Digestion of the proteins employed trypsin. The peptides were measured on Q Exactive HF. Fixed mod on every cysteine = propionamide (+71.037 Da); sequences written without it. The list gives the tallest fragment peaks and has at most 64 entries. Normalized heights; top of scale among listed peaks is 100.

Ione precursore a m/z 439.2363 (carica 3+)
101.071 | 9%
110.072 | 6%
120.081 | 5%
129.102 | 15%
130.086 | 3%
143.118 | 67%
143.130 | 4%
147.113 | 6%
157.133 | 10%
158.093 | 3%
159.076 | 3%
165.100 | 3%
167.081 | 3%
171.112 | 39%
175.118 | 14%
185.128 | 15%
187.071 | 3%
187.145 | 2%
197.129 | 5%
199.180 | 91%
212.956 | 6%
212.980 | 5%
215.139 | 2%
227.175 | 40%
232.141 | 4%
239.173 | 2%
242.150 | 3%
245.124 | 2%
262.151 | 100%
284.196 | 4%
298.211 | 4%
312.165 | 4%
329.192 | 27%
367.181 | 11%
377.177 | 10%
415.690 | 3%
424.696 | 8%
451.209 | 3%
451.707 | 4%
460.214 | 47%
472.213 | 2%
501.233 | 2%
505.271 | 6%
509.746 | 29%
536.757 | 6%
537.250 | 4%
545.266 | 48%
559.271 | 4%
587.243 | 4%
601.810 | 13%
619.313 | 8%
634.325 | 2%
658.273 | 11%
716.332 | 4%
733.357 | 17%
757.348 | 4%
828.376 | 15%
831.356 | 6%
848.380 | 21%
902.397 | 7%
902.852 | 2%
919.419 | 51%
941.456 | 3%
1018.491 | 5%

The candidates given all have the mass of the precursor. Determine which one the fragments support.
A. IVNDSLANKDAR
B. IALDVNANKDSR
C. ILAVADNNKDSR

ILAVADNNKDSR (C). Matches (b and y ions) = 2 for A, 10 for B and 17 for C.

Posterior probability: 0.99
Explained peaks:
| m/z | ion |
|---|---|
| 143.118 | int. AV-CO |
| 157.133 | int. LA-CO |
| 158.093 | y1-NH3 |
| 159.076 | int. AD-CO |
| 171.112 | int. AV |
| 175.118 | y1 |
| 185.128 | int. LA |
| 187.071 | int. AD |
| 199.180 | a2 |
| 227.175 | b2 |
| 242.150 | int. AVA |
| 245.124 | y2-NH3 |
| 262.151 | y2 |
| 284.196 | int. LAV |
| 298.211 | b3 |
| 367.181 | y6++ |
| 377.177 | y3 |
| 415.690 | y7-H2O++ |
| 424.696 | y7++ |
| 451.209 | y8-H2O++ |
| 460.214 | y8++ |
| 472.213 | int. DNNK |
| 501.233 | y9-NH3++ |
| 505.271 | y4 |
| 509.746 | y9++ |
| 536.757 | y10-NH3++ |
| 545.266 | y10++ |
| 601.810 | y11++ |
| 619.313 | y5 |
| 716.332 | y6-NH3 |
| 733.357 | y6 |
| 831.356 | y7-NH3 |
| 848.380 | y7 |
| 902.397 | y8-NH3 |
| 919.419 | y8 |
| 1018.491 | y9 |